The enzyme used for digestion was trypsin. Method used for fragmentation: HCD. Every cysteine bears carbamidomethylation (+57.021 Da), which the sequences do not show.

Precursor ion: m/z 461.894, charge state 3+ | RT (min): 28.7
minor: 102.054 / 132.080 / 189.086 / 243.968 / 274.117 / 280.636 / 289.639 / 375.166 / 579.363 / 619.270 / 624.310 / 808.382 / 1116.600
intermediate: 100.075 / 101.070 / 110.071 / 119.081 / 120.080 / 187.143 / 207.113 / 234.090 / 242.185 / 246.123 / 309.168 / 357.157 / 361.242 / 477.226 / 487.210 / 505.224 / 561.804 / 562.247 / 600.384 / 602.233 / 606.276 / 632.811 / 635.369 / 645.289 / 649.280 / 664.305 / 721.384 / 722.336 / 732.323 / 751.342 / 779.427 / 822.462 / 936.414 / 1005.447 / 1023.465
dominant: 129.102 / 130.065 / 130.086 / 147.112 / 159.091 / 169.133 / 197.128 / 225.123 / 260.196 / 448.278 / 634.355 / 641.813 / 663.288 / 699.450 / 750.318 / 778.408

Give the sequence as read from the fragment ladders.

Neutral precursor mass: 1382.660 Da, from m/z 461.894 at charge 3+.

y ladder, starting at 19.018 for water plus a proton, read from the C-terminus:
y1 147.112: +128.094 = K
y2 260.196: +113.084 = L/I
y3 361.242: +101.046 = T
y4 448.278: +87.036 = S
y5 634.355: +186.077 = W
y6 721.384: +87.029 = S
y7 778.408: +57.024 = G
From the last y ion to the intact peptide (MH+): 605.26 = an unread stretch

b ions in order from the N-terminus, measured from a proton (1.007):
b ion 505.224: +504.217 = an unread stretch
b ion 606.276: +101.052 = T
b ion 663.288: +57.012 = G
b ion 750.318: +87.030 = S
b ion 936.414: +186.096 = W

These singly charged ions give only part of the sequence: (504.217 Da)TGSWSTLK. L is written for L/I.

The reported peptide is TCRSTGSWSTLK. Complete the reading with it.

TC[Carbamidomethyl]RS weighs 504.211, for the gap of 504.217.
Calculated mass 1382.661 Da; observed 1382.660 Da.

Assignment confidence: 99%
Assignments:
147.112 → y1
260.196 → y2
361.242 → y3
448.278 → y4
634.355 → y5
721.384 → y6
778.408 → y7
561.804 → y10++
641.813 → y11++
505.224 → b4
606.276 → b5
663.288 → b6
750.318 → b7
936.414 → b8
129.102 → y1-H2O
130.086 → y1-NH3
242.185 → y2-H2O
309.168 → y5-NH3++
632.811 → y11-H2O++
487.210 → b4-H2O
234.090 → a2
477.226 → a4
189.086 → internal ST
246.123 → internal SW-CO
274.117 → internal SW
357.157 → internal WST-H2O
375.166 → internal WST
159.091 → W immonium